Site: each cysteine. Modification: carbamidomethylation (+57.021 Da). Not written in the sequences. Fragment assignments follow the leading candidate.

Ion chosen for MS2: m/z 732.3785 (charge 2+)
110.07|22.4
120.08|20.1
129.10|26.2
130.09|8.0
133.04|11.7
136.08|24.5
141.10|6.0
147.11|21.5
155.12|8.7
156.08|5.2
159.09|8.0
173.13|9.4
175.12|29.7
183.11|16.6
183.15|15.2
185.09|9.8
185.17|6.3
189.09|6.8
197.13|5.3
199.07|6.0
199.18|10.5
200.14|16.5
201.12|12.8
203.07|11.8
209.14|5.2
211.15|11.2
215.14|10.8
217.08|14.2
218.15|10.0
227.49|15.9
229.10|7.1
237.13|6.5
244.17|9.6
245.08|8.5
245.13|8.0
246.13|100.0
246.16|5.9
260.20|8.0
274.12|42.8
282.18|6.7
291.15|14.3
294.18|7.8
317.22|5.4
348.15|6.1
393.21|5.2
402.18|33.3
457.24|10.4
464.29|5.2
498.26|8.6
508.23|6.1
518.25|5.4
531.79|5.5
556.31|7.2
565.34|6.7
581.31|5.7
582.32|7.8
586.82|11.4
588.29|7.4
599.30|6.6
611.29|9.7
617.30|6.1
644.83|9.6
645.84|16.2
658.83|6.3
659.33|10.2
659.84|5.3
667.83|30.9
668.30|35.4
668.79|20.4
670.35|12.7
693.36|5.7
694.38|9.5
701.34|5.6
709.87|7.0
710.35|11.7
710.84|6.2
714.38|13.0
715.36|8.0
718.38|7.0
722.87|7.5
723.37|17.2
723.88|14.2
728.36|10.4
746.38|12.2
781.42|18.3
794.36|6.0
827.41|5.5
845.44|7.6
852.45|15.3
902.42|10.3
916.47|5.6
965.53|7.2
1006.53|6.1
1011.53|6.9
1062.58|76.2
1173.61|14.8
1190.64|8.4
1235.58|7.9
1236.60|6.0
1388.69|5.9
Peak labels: 147.11: y1+ +K | 218.15: y2+ +A | 317.22: y3+ +V | 464.29: y4+ +F | 565.34: y5+ +T | 694.38: y6+ +E | 781.42: y7+ +S | 852.45: y8+ +A | 965.53: y9+ +L | 1062.58: y10+ +P | 531.79: y10++ | 1190.64: y11+ +Q | 274.12: b2+ +CL | 402.18: b3+ +Q | 129.10: y1-H2O+ | 130.09: y1-NH3+ | 200.14: y2-H2O+ | 201.12: y2-NH3+ | 1173.61: y11-NH3+ | 586.82: y11-H2O++ | 133.04: a1+ | 246.13: a2+ | 723.37: precursor-H2O++ | 723.88: precursor-NH3++ | 282.18: int PLA | 498.26: int PLASE | 599.30: int PLASET | 120.08: immonium F
Interpretation: CLQPLASETFVAK, firm, 99%
Mass error: -4.5 ppm; Explained intensity: 43%; Organism: Bos taurus; Neutral mass: 1462.742 Da

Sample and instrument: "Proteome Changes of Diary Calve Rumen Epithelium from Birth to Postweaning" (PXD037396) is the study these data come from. Taxon: Bos taurus. Experimental condition: strain: Holstein; material: rumen epithelium. The protease used was trypsin. The instrument in this experiment was Q Exactive HF; ions were fragmented by HCD.